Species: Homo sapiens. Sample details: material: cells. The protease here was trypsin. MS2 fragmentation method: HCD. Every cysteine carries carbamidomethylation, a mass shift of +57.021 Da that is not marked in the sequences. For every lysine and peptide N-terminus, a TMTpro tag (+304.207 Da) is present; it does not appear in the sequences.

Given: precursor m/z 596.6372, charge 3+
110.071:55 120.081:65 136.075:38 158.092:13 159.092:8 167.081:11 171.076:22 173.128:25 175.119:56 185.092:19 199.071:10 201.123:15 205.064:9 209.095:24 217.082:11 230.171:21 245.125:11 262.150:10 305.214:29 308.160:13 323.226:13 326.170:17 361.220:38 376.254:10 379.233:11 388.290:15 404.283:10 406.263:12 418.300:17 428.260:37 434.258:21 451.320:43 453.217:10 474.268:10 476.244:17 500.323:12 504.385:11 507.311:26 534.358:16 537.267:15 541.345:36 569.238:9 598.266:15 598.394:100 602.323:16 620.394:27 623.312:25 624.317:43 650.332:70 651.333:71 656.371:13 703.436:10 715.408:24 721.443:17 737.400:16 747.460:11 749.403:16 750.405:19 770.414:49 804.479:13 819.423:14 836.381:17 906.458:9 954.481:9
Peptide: TEDVSSEIFDVSR (prob. 0.99)
Mods: only the fixed ones
Mass error: -0.7 ppm
Share of listed intensity explained: 26%
Bonds covered: 8 of 12
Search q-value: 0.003
Taxon: Homo sapiens
Measured neutral mass: 1786.890 Da
Marked peaks:
120.081  imm F
158.092  y1-NH3
175.119  y1
245.125  y2-NH3
262.150  y2
305.214  tag ion
361.220  y3
406.263  b1
476.244  y4
507.311  a2
623.312  y5
650.332  b3
749.403  b4